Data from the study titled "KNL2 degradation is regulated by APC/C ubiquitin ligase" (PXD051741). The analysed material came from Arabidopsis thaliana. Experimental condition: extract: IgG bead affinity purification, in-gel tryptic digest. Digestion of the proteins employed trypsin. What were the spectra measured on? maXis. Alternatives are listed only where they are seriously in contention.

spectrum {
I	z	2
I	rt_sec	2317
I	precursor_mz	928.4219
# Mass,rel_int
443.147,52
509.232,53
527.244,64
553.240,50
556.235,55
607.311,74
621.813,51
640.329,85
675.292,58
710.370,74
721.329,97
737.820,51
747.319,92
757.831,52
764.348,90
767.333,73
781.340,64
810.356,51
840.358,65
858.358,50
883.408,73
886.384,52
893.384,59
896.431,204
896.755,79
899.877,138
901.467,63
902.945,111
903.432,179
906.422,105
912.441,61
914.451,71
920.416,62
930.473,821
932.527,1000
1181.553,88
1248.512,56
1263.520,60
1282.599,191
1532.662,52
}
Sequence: GSSNDITGM(+15.99)EQIVETMK
Confidence: toss-up
Peak annotations: prec-CH4SO++ 896.431 | y11 1282.599 | y10 1181.553 | y5 607.311 | b7 675.292 | b6-H2O 556.235 | b5-H2O 443.147